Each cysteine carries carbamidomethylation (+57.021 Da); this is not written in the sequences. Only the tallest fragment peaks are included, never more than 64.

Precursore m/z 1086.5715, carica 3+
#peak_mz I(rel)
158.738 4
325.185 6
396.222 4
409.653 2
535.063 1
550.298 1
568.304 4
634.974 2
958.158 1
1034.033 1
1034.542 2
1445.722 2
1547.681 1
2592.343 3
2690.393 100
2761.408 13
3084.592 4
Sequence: TAPVQAPPAPVIVTETPEPAMTSGVYRPPGAR
ID confidence: toss-up, 60%
Alternative assignments: anything else, toss-up, 40%
Precursor neutral mass: 3256.693 Da
Marked peaks: 325.185 [int(PVQ)]; 396.222 [int(APVQ)]; 550.298 [b6-H2O]; 568.304 [b6]; 2690.393 [y26]; 2761.408 [b27]

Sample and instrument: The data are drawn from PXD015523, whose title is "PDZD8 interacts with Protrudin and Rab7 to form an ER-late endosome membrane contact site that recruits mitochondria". This one is from Homo sapiens. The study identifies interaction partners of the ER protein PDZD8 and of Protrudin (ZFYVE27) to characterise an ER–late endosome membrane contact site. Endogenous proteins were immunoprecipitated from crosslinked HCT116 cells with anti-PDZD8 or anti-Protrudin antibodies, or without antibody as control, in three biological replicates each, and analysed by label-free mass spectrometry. Digestion protease: trypsin. Mass spectrometer used: Q Exactive Plus. The peak lists were processed by MaxQuant, which moves fragments of known charge to their 1+ m/z.